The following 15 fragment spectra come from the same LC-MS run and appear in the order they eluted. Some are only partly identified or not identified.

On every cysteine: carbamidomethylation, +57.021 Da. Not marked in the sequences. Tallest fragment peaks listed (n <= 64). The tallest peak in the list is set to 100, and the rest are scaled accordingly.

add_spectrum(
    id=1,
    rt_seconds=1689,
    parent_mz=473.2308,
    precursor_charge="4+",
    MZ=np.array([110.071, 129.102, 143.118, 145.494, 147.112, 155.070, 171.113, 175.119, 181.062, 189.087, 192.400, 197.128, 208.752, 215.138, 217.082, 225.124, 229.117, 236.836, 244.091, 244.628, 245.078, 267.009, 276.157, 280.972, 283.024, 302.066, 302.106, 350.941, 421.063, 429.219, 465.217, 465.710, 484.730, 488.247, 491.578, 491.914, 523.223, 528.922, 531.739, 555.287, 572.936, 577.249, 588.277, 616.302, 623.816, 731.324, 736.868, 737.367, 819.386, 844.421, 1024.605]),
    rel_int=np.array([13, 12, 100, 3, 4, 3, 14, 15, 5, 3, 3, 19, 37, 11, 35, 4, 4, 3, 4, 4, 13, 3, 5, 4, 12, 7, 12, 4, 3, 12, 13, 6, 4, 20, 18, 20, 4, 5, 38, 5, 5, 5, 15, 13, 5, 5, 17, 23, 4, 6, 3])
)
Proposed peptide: GIDEPEHHKLDQPTDR selected as M+3
Estimated confidence: 0.99
Matched intensity: 47%; Backbone bonds with an ion: 9 of 15; Precursor neutral mass: 1888.894 Da (M+3 peak)
Peak labels: 143.118: a2, 737.367: y12²⁺ M+1, 491.914: y12³⁺ M+1, 488.247: y4, 491.578: y12³⁺, 736.868: y12²⁺, 175.119: y1, 171.113: b2, 110.071: imm. H, 616.302: y5, 844.421: y7, 555.287: y9²⁺, 572.936: y14³⁺, 623.816: y10²⁺, 731.324: y6, 244.628: y4²⁺

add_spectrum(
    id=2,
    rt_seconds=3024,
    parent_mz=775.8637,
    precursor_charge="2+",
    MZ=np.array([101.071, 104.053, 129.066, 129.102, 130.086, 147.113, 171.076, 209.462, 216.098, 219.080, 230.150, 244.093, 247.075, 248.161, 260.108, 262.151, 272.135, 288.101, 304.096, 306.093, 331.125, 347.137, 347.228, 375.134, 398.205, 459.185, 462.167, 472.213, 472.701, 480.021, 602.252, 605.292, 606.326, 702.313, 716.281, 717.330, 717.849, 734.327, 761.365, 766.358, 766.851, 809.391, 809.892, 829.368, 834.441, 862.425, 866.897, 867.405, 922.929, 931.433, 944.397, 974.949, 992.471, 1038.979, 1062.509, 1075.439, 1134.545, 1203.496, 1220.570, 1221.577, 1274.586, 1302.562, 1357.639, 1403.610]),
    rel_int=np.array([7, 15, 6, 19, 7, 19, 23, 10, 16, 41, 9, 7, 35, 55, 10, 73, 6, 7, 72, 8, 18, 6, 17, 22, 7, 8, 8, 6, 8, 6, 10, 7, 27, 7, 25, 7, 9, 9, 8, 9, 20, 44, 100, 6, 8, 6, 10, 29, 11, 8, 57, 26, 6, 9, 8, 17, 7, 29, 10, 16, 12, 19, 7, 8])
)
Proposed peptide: RDAEEDLDMQVTK selected as M+1
Estimated confidence: 0.99
Matched intensity: 38%; Backbone bonds with an ion: 9 of 12; Precursor neutral mass: 1549.713 Da (M+1 peak)
Peak labels: 944.397: b8, 248.161: y2, 1203.496: b10, 606.326: y5, 716.281: b6, 375.134: internal-DMQ, 766.851: p-NH3²⁺, 129.102: y1-H2O, 147.113: y1, 1302.562: b11, 347.228: y3, 1075.439: b9, 104.053: imm. M, 602.252: b10²⁺, 230.150: y2-H2O, 766.358: p-H2O²⁺, 834.441: y7, 1403.610: b12, 472.701: b8²⁺, 702.313: b12²⁺, 101.071: imm. Q, 130.086: y1-NH3, 829.368: b7, 272.135: b2, 472.213: b4

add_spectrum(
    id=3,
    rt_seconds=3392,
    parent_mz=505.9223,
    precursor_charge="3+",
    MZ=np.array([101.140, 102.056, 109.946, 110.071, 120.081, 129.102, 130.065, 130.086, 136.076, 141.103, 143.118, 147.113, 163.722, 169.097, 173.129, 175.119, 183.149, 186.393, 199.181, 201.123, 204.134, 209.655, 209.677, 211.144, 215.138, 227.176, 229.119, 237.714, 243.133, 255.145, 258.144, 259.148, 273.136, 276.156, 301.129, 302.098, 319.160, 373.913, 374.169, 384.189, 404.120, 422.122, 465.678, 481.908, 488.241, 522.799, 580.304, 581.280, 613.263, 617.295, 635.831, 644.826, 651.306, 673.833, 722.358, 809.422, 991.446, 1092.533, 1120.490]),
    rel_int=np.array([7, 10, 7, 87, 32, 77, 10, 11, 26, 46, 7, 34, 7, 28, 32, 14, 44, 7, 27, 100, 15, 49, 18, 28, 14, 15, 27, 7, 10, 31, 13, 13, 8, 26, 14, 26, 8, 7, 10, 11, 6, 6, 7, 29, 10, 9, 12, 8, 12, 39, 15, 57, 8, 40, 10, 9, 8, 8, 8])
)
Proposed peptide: APLLESYKNDEHV selected as M+1
Estimated confidence: 0.99
Matched intensity: 31%; Backbone bonds with an ion: 8 of 12; Precursor neutral mass: 1514.745 Da (M+1 peak)
Peak labels: 110.071: imm. H, 141.103: a2, 673.833: y11²⁺, 617.295: y10²⁺, 255.145: y2, 481.908: y12³⁺, 169.097: b2, 136.076: imm. Y, 613.263: y5, 384.189: y3, 722.358: y12²⁺, 102.056: imm. E, 991.446: y8, 1120.490: y9

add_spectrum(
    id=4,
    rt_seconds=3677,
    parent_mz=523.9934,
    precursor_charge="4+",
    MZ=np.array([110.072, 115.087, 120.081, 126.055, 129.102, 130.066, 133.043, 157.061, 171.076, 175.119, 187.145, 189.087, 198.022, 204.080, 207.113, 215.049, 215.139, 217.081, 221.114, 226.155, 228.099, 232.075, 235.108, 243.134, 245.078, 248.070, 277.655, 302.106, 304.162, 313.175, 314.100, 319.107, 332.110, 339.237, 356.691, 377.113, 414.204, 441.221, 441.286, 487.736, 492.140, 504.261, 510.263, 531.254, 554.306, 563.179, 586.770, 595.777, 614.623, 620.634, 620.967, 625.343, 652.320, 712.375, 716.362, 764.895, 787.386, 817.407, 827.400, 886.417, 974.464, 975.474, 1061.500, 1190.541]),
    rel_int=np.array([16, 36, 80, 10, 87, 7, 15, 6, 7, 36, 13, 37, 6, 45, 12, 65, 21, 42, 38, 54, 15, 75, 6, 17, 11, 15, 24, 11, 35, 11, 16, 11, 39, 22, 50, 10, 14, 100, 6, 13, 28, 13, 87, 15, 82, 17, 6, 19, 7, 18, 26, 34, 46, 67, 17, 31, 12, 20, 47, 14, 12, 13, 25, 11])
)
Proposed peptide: ACSEDPKLESFDSALHER selected as M+2
Estimated confidence: 0.99
Matched intensity: 81%; Backbone bonds with an ion: 15 of 17; Precursor neutral mass: 2091.944 Da (M+2 peak)
Peak labels: 441.221: y3, 510.263: y13³⁺, 554.306: y4, 120.081: imm. F, 232.075: b2, 712.375: y6, 226.155: internal-PK, 356.691: y6²⁺, 827.400: y7, 652.320: y11²⁺, 204.080: a2, 217.081: internal-SE, 332.110: internal-SED, 221.114: y3²⁺, 189.087: internal-SE-CO, 175.119: y1, 304.162: y2, 625.343: y5, 764.895: y13²⁺, 492.140: internal-CSED, 620.967: y16³⁺ M+1, 1061.500: y9, 277.655: y4²⁺, 339.237: internal-PKL, 215.139: internal-LE-CO, 595.777: y10²⁺, 620.634: y16³⁺, 563.179: b5, 716.362: y12²⁺, 243.134: internal-LE, 110.072: imm. H, 314.100: internal-SED-H2O, 133.043: imm. C(cam), 531.254: y9²⁺, 248.070: internal-CS, 414.204: y7²⁺, 975.474: y8 M+1, 487.736: y8²⁺, 207.113: internal-SF-CO, 974.464: y8, 319.107: b3, 313.175: y5²⁺, 1190.541: y10, 245.078: internal-ED, 377.113: internal-CSE, 586.770: y10-H2O²⁺, 235.108: internal-SF

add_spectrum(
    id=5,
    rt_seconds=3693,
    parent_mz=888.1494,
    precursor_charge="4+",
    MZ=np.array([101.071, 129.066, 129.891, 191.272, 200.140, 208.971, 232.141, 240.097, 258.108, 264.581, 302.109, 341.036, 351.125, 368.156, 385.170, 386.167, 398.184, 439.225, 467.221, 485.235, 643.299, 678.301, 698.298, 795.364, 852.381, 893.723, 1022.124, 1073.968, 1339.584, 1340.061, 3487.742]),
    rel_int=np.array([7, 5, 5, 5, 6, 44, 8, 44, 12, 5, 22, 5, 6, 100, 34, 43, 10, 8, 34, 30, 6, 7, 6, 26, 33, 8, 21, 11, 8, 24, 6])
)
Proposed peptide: EQQVPSAEPGEYSPMPHHSSLSTSMGPSSYEGR selected as M+3
Estimated confidence: 0.90
Matched intensity: 66%; Backbone bonds with an ion: 7 of 32; Precursor neutral mass: 3548.568 Da (M+3 peak)
Peak labels: 368.156: b3-H2O, 240.097: b2-H2O, 386.167: b3, 467.221: b4-H2O, 385.170: internal-PSAE, 852.381: y8, 485.235: b4, 795.364: y7, 258.108: b2, 398.184: y7²⁺, 1339.584: y25²⁺, 232.141: y2, 101.071: imm. Q

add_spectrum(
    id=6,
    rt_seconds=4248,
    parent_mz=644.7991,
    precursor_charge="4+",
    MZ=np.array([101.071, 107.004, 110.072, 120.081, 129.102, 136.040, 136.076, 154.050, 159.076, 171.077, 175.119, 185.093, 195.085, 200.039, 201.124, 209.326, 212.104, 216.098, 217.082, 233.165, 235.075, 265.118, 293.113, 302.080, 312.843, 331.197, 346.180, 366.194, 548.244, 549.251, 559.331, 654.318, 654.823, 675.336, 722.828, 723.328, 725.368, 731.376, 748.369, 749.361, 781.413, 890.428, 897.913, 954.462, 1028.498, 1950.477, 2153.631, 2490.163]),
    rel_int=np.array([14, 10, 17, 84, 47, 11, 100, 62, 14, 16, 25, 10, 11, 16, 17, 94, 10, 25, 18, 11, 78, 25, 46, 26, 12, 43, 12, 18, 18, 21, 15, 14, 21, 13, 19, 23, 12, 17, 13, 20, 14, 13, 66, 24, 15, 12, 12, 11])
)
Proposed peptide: SM[+15.9949]ASQFLGDESVFAKDDGDEVRR selected as M+1
Estimated confidence: 0.90
Matched intensity: 32%; Backbone bonds with an ion: 7 of 22; Precursor neutral mass: 2575.167 Da (M+1 peak)
Peak labels: 120.081: imm. F, 235.075: b2, 897.913: y16²⁺, 175.119: y1, 954.462: y17²⁺, 654.823: y11²⁺ M+1, 366.194: y6²⁺, 731.376: y6, 171.077: b2-CH4SO, 559.331: y4, 654.318: y11²⁺, 101.071: imm. Q

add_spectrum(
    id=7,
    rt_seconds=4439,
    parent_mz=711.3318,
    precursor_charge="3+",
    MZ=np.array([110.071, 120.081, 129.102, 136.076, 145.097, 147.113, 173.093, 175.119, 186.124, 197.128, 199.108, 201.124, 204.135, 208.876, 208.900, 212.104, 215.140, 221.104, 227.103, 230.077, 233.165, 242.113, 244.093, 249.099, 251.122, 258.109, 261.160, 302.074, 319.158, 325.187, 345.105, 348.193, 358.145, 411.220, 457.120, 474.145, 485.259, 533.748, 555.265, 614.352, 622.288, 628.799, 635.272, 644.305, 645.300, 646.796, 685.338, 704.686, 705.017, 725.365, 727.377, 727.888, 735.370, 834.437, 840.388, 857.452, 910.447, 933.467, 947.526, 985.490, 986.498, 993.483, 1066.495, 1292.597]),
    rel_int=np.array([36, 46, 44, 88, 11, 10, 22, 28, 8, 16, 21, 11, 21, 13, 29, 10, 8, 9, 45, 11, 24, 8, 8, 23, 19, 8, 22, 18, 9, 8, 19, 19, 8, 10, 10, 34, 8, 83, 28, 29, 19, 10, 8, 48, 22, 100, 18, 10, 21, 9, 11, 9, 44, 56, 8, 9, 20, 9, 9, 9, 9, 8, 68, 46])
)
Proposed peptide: ATSTSLFMPEPEDAVAHGDR selected as M+1
Estimated confidence: 0.90
Matched intensity: 36%; Backbone bonds with an ion: 7 of 19; Precursor neutral mass: 2130.974 Da (M+1 peak)
Peak labels: 646.796: y12²⁺, 533.748: y10²⁺, 1066.495: y10, 1292.597: y12, 120.081: imm. F, 110.071: imm. H, 175.119: y1, 555.265: y5, 173.093: b2, 348.193: internal-SLF, 145.097: a2, 725.365: y7, 319.158: y6-NH3²⁺, 840.388: y8, 242.113: b3-H2O, 358.145: internal-MPE

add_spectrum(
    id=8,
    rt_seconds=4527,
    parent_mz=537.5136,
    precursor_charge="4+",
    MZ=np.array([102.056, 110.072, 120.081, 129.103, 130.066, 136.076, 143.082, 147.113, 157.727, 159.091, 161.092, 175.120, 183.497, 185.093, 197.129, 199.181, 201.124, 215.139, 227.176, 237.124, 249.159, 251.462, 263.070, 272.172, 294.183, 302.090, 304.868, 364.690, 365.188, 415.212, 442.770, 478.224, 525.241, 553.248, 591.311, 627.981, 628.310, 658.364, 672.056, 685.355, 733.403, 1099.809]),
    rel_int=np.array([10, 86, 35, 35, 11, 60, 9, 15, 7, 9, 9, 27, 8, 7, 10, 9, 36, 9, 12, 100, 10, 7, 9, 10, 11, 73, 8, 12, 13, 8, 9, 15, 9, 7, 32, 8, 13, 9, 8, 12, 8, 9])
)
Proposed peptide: TYDM[+15.9949]LHANELLTHLSSER selected as M+1
Estimated confidence: 0.90
Matched intensity: 60%; Backbone bonds with an ion: 7 of 17; Precursor neutral mass: 2146.025 Da (M+1 peak)
Peak labels: 237.124: a2, 110.072: imm. H, 136.076: imm. Y, 201.124: internal-LS, 591.311: y5, 175.120: y1, 478.224: y4, 365.188: y6²⁺ M+1, 628.310: y16³⁺ M+1, 364.690: y6²⁺, 685.355: y12²⁺, 227.176: internal-LL, 197.129: internal-LT-H2O, 102.056: imm. E, 199.181: internal-LL-CO, 263.070: internal-DM[+15.9949], 215.139: internal-LT, 627.981: y16³⁺, 415.212: y7²⁺

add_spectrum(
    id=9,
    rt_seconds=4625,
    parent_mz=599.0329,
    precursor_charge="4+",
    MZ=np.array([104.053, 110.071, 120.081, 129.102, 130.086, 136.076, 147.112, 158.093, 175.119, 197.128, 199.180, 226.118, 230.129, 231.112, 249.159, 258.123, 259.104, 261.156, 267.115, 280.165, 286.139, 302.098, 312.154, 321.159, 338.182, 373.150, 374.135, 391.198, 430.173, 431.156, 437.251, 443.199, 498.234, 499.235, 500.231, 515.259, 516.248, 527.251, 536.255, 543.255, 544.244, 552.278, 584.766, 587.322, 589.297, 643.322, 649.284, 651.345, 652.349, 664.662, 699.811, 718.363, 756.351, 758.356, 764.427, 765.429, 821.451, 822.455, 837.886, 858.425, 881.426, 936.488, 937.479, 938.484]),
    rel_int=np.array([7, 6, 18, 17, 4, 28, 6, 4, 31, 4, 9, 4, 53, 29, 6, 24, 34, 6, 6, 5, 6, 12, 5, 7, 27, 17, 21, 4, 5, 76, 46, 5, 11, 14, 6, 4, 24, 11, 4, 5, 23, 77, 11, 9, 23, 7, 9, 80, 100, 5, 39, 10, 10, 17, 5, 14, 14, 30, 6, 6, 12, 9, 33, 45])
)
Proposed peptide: FKDPVMYITEN[+0.9840]GRDEFSTNK selected as M+1
Estimated confidence: 0.80
Precursor neutral mass: 2392.102 Da (M+1 peak)
Peak labels: 699.811: y12²⁺, 136.076: imm. Y, 120.081: imm. F, 129.102: y1-H2O, 881.426: b7, 527.251: y9²⁺, 584.766: y10²⁺, 756.351: y13²⁺, 718.363: b6, 649.284: y11²⁺, 587.322: b5, 104.053: imm. M, 147.112: y1, 261.156: y2, 837.886: y14²⁺, 391.198: b3, 130.086: y1-NH3

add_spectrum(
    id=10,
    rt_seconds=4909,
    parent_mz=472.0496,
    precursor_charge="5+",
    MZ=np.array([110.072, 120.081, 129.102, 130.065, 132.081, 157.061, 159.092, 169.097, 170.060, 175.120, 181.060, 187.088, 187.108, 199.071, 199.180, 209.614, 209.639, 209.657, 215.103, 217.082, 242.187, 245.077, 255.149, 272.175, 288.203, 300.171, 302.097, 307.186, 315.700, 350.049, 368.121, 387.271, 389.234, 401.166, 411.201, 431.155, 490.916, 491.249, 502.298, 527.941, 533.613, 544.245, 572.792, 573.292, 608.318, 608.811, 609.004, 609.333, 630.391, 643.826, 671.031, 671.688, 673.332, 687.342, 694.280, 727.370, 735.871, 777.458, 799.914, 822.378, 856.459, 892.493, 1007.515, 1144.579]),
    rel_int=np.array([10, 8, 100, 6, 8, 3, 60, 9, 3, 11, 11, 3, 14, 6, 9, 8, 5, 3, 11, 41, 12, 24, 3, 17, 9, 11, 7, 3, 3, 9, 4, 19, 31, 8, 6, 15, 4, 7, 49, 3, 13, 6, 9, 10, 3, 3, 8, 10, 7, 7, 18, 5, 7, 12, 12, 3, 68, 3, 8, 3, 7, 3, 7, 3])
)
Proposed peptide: VDEWLLKPSAAHDDFKDVLR selected as M+2
Estimated confidence: 0.99
Matched intensity: 69%; Backbone bonds with an ion: 17 of 19; Precursor neutral mass: 2355.212 Da (M+2 peak)
Peak labels: 735.871: y13²⁺, 159.092: imm. W, 502.298: y4, 217.082: internal-DE-CO, 389.234: y6²⁺, 245.077: internal-DE, 387.271: y3, 671.031: y17³⁺, 272.175: internal-WL-CO, 431.155: internal-DEW, 187.108: a2, 533.613: y14³⁺, 687.342: y12²⁺, 242.187: internal-LK, 300.171: internal-WL, 215.103: b2, 175.120: y1, 609.333: y16³⁺ M+1, 573.292: y9²⁺ M+1, 110.072: imm. H, 572.792: y9²⁺, 288.203: y2, 799.914: y14²⁺, 120.081: imm. F, 609.004: y16³⁺, 491.249: y13³⁺ M+1, 630.391: y5, 643.826: y11²⁺, 1007.515: y8, 856.459: y15²⁺, 368.121: internal-HDD, 490.916: y13³⁺, 892.493: y7, 315.700: y5²⁺, 1144.579: y9, 307.186: y5-NH3²⁺, 777.458: y6, 727.370: b19³⁺

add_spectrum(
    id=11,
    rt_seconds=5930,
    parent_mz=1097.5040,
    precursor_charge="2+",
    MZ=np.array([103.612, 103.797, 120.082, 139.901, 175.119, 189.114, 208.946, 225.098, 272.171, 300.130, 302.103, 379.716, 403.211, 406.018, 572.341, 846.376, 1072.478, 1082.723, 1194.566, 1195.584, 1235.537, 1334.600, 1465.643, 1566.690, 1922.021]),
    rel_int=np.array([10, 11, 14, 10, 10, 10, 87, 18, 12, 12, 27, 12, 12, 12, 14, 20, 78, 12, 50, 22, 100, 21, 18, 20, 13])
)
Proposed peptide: ANNLDVTMVYPEPWCMPR selected as M+1
Estimated confidence: 0.99
Matched intensity: 49%; Backbone bonds with an ion: 10 of 17; Precursor neutral mass: 2192.993 Da (M+1 peak)
Peak labels: 1235.537: y9, 1072.478: y8, 1334.600: y10, 1566.690: y12, 846.376: y6, 1465.643: y11, 403.211: y3, 272.171: y2, 300.130: b3, 175.119: y1

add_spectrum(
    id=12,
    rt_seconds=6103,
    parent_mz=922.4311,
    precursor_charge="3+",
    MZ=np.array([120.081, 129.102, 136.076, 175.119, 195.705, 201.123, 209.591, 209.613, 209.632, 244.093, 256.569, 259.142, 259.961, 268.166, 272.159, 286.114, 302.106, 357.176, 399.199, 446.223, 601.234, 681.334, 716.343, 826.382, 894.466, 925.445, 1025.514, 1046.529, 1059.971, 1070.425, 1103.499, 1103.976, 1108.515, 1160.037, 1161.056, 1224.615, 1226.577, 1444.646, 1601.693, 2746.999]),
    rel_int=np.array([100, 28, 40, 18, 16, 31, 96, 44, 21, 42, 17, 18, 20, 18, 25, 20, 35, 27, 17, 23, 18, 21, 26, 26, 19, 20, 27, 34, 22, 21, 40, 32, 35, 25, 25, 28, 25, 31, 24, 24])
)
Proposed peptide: SSSLALSSETSLMDMAQYTEDLKEK selected as M+1
Estimated confidence: 0.90
Matched intensity: 30%; Backbone bonds with an ion: 6 of 24; Precursor neutral mass: 2764.271 Da (M+1 peak)
Peak labels: 244.093: b3-H2O, 136.076: imm. Y, 1103.499: y19²⁺, 129.102: y1-H2O, 1224.615: y10, 1025.514: y8, 357.176: b4-H2O, 272.159: internal-SLA, 1160.037: y20²⁺, 1601.693: y13, 446.223: b5, 1059.971: y18²⁺

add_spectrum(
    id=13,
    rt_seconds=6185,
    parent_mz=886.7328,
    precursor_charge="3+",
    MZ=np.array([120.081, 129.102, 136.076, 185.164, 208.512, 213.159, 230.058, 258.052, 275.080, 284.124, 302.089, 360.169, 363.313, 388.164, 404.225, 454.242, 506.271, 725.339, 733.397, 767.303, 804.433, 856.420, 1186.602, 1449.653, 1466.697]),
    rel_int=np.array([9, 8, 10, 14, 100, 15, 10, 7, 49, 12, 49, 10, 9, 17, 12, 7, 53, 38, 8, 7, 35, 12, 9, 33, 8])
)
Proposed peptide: CNICSMLNDVPGEYFSHLDATGR selected as M+2
Estimated confidence: 0.55
Precursor neutral mass: 2657.177 Da (M+2 peak)
Peak labels: 275.080: b2, 725.339: y13²⁺, 1449.653: y13, 388.164: b3, 284.124: internal-PGE, 856.420: y8, 404.225: y4, 360.169: a3, 136.076: imm. Y, 120.081: imm. F, 258.052: b2-NH3

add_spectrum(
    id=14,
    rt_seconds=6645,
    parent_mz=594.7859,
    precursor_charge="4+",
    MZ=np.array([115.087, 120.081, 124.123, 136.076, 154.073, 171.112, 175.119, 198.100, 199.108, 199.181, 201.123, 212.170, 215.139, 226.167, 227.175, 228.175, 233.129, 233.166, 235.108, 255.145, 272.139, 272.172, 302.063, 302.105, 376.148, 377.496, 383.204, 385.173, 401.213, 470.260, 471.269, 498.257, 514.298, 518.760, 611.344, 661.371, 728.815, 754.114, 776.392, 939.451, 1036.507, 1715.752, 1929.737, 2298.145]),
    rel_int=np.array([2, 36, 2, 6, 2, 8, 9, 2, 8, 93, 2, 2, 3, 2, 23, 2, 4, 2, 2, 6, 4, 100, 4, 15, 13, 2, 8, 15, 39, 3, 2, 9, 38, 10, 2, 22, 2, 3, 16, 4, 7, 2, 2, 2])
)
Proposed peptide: EKQKAESDSEEEEIIDELPR selected as M+2
Estimated confidence: 0.45
Next best: EKQKAESDSEEEEIIDLEPR selected as M+2 (0.10); EKQ[+0.9840]KAESDSEEEEIIDELPR selected as M+1 (0.05)
Precursor neutral mass: 2375.114 Da (M+2 peak)
Peak labels for the first candidate: 272.172: y2, 401.213: b7²⁺, 514.298: b4, 175.119: y1, 255.145: y2-NH3

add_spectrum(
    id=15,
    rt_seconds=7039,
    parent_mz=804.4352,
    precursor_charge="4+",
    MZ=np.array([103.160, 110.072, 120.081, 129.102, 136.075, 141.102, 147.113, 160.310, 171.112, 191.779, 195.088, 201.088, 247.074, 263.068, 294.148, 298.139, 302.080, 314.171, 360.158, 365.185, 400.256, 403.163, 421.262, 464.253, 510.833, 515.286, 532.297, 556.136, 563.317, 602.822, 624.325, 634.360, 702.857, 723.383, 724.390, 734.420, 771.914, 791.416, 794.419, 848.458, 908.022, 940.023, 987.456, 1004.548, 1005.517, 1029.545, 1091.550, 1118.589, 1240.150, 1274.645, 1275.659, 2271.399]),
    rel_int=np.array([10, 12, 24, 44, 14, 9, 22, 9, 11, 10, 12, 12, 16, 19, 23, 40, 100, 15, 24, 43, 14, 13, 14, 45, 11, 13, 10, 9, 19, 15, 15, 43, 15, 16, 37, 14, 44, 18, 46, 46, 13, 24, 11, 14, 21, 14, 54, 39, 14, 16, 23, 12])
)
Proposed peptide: YKGFQVAPAELEALLIGHPDITDVAVVAM[+15.9949]K selected as M+3
Estimated confidence: 0.99
Matched intensity: 60%; Backbone bonds with an ion: 15 of 29; Precursor neutral mass: 3213.712 Da (M+3 peak)
Peak labels: 1091.550: b10, 794.419: b7, 848.458: y8, 464.253: y4, 129.102: y1-H2O, 634.360: y6, 365.185: y3, 298.139: internal-PAE, 724.390: b6 M+1, 940.023: y18²⁺, 120.081: imm. F, 294.148: y2, 147.113: y1, 563.317: y5, 791.416: y15²⁺, 723.383: b6, 702.857: b13²⁺, 602.822: b11²⁺, 314.171: internal-AEL, 400.256: y4-CH4SO, 1240.150: b23²⁺, 136.075: imm. Y, 1004.548: y19²⁺, 908.022: y18-CH4SO²⁺, 201.088: internal-AE, 195.088: internal-GH, 110.072: imm. H, 171.112: internal-VA

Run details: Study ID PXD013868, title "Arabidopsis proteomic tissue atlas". The material is from Arabidopsis thaliana. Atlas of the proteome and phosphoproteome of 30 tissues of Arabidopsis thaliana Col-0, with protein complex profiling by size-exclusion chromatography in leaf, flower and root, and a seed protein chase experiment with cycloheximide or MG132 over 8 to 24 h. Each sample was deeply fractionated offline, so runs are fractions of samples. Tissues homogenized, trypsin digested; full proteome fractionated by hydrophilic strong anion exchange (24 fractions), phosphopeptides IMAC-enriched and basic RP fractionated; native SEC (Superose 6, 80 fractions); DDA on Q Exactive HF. Sample details: strain: Columbia-0; genotype: wild type. The proteins had been digested by trypsin. Precursors were fragmented using HCD; instrument: Q Exactive HF.